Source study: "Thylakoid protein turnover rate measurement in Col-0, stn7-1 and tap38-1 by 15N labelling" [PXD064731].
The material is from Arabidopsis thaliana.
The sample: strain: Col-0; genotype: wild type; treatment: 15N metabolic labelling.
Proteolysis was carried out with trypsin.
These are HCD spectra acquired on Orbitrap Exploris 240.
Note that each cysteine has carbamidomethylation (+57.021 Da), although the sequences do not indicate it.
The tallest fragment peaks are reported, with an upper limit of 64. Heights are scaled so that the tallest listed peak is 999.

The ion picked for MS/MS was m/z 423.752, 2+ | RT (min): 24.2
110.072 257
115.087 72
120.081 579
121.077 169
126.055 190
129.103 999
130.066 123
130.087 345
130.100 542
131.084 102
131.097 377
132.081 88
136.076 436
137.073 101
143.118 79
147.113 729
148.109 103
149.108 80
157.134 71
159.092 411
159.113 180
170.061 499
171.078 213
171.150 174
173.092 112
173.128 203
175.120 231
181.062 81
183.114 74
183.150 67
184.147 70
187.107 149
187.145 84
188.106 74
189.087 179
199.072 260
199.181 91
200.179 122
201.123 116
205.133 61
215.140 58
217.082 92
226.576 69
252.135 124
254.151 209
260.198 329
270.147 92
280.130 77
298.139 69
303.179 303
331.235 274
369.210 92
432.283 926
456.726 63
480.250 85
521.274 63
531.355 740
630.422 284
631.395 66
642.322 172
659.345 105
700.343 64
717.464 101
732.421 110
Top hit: ESVVTALK (confidence 99%)
Elemental formula: C37H67N9O13
Cleavages seen: 6 of 7
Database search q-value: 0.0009
Precursor neutral mass: 845.489 Da
Order not shown by the fragments: E1-S2
Fragment annotation:
110.072 257 unassigned
115.087 72 unassigned
120.081 579 unassigned
121.077 169 unassigned
126.055 190 unassigned
129.103 999 y1-H2O
130.066 123 unassigned
130.087 345 y1-NH3
130.100 542 unassigned
131.084 102 unassigned
131.097 377 unassigned
132.081 88 unassigned
136.076 436 unassigned
137.073 101 unassigned
143.118 79 unassigned
147.113 729 y1
148.109 103 unassigned
149.108 80 unassigned
157.134 71 unassigned
159.092 411 unassigned
159.113 180 unassigned
170.061 499 unassigned
171.078 213 unassigned
171.150 174 unassigned
173.092 112 unassigned
173.128 203 unassigned
175.120 231 unassigned
181.062 81 unassigned
183.114 74 unassigned
183.150 67 unassigned
184.147 70 unassigned
187.107 149 unassigned
187.145 84 unassigned
188.106 74 unassigned
189.087 179 a2
199.072 260 b2-H2O
199.181 91 unassigned
200.179 122 unassigned
201.123 116 unassigned
205.133 61 unassigned
215.140 58 unassigned
217.082 92 b2
226.576 69 unassigned
252.135 124 unassigned
254.151 209 unassigned
260.198 329 y2
270.147 92 unassigned
280.130 77 unassigned
298.139 69 b3-H2O
303.179 303 unassigned
331.235 274 y3
369.210 92 unassigned
432.283 926 y4
456.726 63 unassigned
480.250 85 unassigned
521.274 63 unassigned
531.355 740 y5
630.422 284 y6
631.395 66 unassigned
642.322 172 unassigned
659.345 105 unassigned
700.343 64 unassigned
717.464 101 unassigned
732.421 110 unassigned